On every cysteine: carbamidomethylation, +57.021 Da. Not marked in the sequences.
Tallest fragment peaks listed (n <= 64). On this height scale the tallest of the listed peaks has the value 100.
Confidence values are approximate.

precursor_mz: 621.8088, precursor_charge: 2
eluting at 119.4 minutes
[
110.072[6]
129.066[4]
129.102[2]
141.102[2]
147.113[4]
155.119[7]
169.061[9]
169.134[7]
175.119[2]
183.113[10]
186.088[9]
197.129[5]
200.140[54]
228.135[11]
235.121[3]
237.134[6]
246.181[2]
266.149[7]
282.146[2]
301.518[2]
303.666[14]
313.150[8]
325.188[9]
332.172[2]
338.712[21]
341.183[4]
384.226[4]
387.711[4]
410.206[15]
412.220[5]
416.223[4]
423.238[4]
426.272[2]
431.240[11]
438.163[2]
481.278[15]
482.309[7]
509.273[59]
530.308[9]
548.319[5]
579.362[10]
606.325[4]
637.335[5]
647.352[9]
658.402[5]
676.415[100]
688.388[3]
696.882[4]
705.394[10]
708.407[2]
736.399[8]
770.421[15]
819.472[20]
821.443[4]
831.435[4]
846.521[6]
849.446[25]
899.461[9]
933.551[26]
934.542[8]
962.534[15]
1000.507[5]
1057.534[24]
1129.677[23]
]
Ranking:
* GQGTEFSLTFR (prob. 90%)
Mods: none | Chemical formula: C55H83N15O18 | Monoisotopic mass: 1241.6041 Da | Mass error: -0.8 ppm | Explained intensity: 14% | Bond coverage: 6 of 10 | Order taken from the database: G1-Q2, F6-L8, T9-F10
Matched peaks:
[
110.072[6] "unassigned"
129.066[4] "unassigned"
129.102[2] "unassigned"
141.102[2] "unassigned"
147.113[4] "unassigned"
155.119[7] "unassigned"
169.061[9] "b2-NH3+"
169.134[7] "unassigned"
175.119[2] "y1+"
183.113[10] "unassigned"
186.088[9] "b2+"
197.129[5] "unassigned"
200.140[54] "unassigned"
228.135[11] "unassigned"
235.121[3] "unassigned"
237.134[6] "unassigned"
246.181[2] "unassigned"
266.149[7] "unassigned"
282.146[2] "unassigned"
301.518[2] "unassigned"
303.666[14] "y5-NH3++"
313.150[8] "unassigned"
325.188[9] "unassigned"
332.172[2] "unassigned"
338.712[21] "unassigned"
341.183[4] "unassigned"
384.226[4] "unassigned"
387.711[4] "unassigned"
410.206[15] "unassigned"
412.220[5] "unassigned"
416.223[4] "unassigned"
423.238[4] "y3+"
426.272[2] "unassigned"
431.240[11] "unassigned"
438.163[2] "unassigned"
481.278[15] "unassigned"
482.309[7] "unassigned"
509.273[59] "unassigned"
530.308[9] "unassigned"
548.319[5] "unassigned"
579.362[10] "unassigned"
606.325[4] "y5-NH3+"
637.335[5] "unassigned"
647.352[9] "unassigned"
658.402[5] "unassigned"
676.415[100] "unassigned"
688.388[3] "unassigned"
696.882[4] "unassigned"
705.394[10] "unassigned"
708.407[2] "unassigned"
736.399[8] "unassigned"
770.421[15] "y6+"
819.472[20] "unassigned"
821.443[4] "unassigned"
831.435[4] "unassigned"
846.521[6] "unassigned"
849.446[25] "unassigned"
899.461[9] "y7+"
933.551[26] "unassigned"
934.542[8] "unassigned"
962.534[15] "unassigned"
1000.507[5] "y8+"
1057.534[24] "y9+"
1129.677[23] "unassigned"
]
Likely also present: NLPPSGAVPVSGIPPHVVK, 3+, precursor 622.36. Ions: 147.11 y1+, 228.14 b2+, 246.18 y2+, 325.19 b3+, 482.31 y4+, 509.27 b5+, 579.36 y5+, 637.34 b7+, 676.42 y6+, 736.40 b8+, 846.52 y8+, 933.55 y9+, 1129.68 y11+

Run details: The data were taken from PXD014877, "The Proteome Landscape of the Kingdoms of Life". Experimental condition: organism: Gallus gallus; fraction: high-pH fraction 7. The protease used was trypsin. These are HCD spectra acquired on Q Exactive.